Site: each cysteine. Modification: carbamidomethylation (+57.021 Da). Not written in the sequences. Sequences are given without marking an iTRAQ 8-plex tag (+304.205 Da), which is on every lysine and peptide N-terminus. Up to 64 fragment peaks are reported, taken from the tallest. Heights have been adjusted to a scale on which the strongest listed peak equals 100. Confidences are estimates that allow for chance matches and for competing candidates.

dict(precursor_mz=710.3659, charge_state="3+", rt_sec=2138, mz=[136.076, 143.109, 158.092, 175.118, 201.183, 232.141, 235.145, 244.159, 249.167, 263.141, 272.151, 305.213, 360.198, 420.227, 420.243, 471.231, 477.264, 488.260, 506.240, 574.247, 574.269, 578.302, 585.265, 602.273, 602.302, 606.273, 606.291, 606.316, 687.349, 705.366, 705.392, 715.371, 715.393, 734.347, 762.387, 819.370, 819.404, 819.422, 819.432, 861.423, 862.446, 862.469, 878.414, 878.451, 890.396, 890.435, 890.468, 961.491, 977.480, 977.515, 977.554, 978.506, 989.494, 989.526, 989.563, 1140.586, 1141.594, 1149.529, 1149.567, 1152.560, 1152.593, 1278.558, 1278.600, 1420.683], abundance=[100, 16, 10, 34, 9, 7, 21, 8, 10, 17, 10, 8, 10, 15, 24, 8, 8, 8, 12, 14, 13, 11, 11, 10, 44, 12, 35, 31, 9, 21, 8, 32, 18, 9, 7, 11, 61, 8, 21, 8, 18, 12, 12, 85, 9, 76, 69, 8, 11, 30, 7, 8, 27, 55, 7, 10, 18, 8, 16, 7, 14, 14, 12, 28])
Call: DGEVGGAVYVYINQQGR (prob. 99%)
Mods: only the fixed ones
Formula: C86[13C]7H145N26[15N]O30
Calculated monoisotopic mass: 2128.0856 Da
Error: -4.6 ppm
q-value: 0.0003
Protein match: Integrin subunit alpha 6 (ITGA6, A0ABI7ZUC6)
Protein positions: 383-399
Taxon: Felis catus
Residues the ladder does not order: E3-V4
Ion assignments:
136.076 imm Y
158.092 y1-NH3
175.118 y1
232.141 y2
235.145 internal VY-CO
263.141 internal VY
305.213 tag ion
360.198 y3
420.243 b1
471.231 y4-NH3
477.264 b2
488.260 y4
578.302 a3
585.265 y5-NH3
602.302 y5
705.366 b4
715.393 y6
762.387 b5
819.422 b6
861.423 y7-NH3
878.451 y7
890.468 b7
977.515 y8
989.526 b8
1140.586 y9
1152.593 b9

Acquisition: Taxon: Felis catus. Tissue lysed in urea/thiourea, trypsin digestion, 8-plex iTRAQ labelling, SCX into 20 fractions, nanoLC on C18, TripleTOF 5600 data-dependent acquisition. Conditions of this sample: time: 7 days post-infection. The digest was prepared with trypsin. The experiment used TripleTOF 5600 as its mass spectrometer.